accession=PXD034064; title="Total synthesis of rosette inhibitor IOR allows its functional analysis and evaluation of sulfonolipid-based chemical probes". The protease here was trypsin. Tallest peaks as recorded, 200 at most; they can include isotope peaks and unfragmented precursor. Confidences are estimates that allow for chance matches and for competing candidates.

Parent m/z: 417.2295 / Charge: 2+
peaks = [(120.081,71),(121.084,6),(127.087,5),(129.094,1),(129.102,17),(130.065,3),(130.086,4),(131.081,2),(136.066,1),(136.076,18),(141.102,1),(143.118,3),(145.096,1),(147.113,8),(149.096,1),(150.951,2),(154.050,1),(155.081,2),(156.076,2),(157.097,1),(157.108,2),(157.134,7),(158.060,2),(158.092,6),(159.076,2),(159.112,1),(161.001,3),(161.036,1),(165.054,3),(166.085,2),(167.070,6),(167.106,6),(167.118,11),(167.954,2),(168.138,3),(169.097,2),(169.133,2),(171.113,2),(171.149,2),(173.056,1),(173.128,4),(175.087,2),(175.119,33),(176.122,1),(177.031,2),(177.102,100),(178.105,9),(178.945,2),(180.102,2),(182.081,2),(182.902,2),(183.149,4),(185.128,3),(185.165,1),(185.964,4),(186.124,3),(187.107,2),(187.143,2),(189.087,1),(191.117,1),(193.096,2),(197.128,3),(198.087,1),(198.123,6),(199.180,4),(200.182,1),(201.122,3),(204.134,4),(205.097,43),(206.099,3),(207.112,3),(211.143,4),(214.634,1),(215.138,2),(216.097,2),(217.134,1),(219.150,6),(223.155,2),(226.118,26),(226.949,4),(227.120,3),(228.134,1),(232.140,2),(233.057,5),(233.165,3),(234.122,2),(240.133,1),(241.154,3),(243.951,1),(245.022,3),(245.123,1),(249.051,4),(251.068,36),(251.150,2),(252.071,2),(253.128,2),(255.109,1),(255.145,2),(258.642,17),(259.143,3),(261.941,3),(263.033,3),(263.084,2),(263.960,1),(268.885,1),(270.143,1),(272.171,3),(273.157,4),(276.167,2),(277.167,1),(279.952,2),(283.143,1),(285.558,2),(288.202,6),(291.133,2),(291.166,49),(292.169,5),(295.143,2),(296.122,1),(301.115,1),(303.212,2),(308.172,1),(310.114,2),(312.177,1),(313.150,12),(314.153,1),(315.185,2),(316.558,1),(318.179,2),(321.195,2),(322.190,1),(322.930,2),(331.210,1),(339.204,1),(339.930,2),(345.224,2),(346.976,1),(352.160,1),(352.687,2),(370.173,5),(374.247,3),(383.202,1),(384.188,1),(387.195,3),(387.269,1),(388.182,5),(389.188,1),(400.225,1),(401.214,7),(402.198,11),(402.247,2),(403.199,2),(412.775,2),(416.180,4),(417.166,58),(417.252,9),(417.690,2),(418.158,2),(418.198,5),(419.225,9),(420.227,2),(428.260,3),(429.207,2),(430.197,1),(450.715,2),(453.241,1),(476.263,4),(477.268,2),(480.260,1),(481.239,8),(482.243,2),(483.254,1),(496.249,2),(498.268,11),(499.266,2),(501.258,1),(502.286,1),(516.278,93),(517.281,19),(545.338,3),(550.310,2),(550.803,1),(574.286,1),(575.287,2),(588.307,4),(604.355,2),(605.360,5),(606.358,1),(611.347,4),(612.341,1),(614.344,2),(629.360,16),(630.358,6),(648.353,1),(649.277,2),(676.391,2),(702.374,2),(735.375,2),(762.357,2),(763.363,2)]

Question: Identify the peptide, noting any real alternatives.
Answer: GFLPQSGK
ID confidence: secure, 99%
Could also be: none in contention

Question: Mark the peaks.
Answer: immonium F at 120.081; immonium F iso1 at 121.084; y1-H2O at 129.102; y1-NH3 at 130.086; y1 at 147.113; a2 at 177.102; a2 iso1 at 178.105; int. LP-CO at 183.149; y2-H2O at 186.124; y2-NH3 at 187.107; int. QS-H2O at 198.087; int. PQ-CO at 198.123; y2 at 204.134; b2 at 205.097; b2 iso1 at 206.099; int. LP at 211.143; int. QS at 216.097; int. PQ at 226.118; int. PQ iso1 at 227.120; y5++ at 258.642; y5++ iso1 at 259.143; y3-H2O at 273.157; y3 at 291.166; y3 iso1 at 292.169; int. PQS at 313.150; int. PQS iso1 at 314.153; y6++ at 315.185; b3 at 318.179; int. LPQ at 339.204; int. PQSG at 370.173; y4-H2O at 401.214; y4-NH3 at 402.198; y4-NH3 iso1 at 403.199; y4 at 419.225; y4 iso1 at 420.227; y5-H2O at 498.268; y5 at 516.278; y5 iso1 at 517.281; y6-H2O at 611.347; y6-NH3 at 612.341; y6 at 629.360; y6 iso1 at 630.358